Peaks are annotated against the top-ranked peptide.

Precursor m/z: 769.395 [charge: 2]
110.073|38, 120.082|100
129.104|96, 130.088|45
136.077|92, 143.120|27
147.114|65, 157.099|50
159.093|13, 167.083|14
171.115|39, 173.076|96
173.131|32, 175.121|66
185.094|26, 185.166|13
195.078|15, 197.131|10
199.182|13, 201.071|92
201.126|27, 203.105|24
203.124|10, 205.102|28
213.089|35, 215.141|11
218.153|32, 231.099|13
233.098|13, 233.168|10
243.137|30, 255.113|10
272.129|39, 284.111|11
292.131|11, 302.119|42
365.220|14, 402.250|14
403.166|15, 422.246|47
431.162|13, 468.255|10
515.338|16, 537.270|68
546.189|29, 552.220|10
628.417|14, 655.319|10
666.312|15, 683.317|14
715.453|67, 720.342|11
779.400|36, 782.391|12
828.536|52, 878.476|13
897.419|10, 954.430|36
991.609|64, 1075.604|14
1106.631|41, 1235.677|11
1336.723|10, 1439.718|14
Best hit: no peptide assigned
Observed mass: 1536.775 Da

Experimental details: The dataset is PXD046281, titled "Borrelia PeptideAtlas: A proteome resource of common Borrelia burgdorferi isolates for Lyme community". The biological material was derived from Borreliella burgdorferi. Sample conditions: strain: B31; time: stationary phase; method: Q Exactive.